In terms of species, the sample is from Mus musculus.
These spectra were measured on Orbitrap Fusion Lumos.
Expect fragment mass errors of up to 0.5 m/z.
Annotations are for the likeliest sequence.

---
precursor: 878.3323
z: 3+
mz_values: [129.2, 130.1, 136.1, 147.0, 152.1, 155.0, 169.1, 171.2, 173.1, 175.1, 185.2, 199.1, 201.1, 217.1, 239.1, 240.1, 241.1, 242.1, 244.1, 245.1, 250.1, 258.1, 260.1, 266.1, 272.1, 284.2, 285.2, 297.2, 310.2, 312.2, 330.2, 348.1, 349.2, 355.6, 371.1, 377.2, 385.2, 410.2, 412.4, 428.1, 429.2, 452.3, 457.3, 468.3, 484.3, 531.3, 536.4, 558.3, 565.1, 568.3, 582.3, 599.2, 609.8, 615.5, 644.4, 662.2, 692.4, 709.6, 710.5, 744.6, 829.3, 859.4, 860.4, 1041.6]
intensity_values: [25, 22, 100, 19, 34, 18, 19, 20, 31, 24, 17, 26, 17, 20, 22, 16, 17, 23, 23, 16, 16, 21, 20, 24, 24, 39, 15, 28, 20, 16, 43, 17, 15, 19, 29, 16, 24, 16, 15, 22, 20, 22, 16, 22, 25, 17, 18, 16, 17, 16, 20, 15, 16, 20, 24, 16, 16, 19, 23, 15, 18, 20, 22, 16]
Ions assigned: nothing assigned
Call: unknown
Measured neutral mass: 2631.975 Da